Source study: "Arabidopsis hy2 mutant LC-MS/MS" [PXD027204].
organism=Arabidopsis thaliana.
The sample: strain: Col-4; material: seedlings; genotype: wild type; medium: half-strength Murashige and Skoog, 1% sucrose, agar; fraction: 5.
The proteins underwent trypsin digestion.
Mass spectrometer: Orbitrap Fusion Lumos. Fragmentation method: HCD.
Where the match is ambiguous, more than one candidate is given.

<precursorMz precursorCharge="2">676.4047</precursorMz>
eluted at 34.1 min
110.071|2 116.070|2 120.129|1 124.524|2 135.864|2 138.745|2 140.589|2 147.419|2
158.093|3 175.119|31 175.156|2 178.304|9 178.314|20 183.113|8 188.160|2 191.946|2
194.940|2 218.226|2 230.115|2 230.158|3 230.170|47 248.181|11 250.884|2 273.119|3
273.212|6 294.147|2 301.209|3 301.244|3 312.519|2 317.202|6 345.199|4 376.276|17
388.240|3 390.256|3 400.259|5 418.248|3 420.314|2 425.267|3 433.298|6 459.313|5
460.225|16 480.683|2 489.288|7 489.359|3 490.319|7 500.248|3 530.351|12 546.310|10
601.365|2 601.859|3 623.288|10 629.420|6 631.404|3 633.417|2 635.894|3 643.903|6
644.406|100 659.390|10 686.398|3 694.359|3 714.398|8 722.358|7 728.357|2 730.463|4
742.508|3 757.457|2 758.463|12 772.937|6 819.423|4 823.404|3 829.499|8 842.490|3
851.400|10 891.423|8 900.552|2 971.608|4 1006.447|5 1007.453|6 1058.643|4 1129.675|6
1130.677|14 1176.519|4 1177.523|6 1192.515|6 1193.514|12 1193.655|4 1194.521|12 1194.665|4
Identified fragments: precursor-CH4SO++ 644.406 | cleaved tag 230.170 | y1 376.276 | b5 758.463 | y3-CH4SO 530.351 | b4 659.390 | b3 546.310 | b6 829.499 | y4-CH4SO 629.420 | b1 317.202 | y2-CH4SO 459.313 | a5 730.463 | y7-CH4SO 971.608 | b2 418.248 | y5-CH4SO 742.508 | a2 390.256
Proposed peptide: [TMT6plex]-STQLVAM[Oxidation]K[TMT6plex]
Certainty: 90%
Other candidates: nothing close
Modified residues: a TMT 6/10/11-plex tag on the N-terminus, oxidation on M7 and a TMT 6/10/11-plex tag on K8
Formula: C53[13C]8H108N12[15N]2O17S
Intensity explained: 41%
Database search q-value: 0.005
Source protein: Probable fructokinase-7 (At5g51830, Q9FLH8)
Location: 165-172
Organism: Arabidopsis thaliana
Residues the ladder does not order: none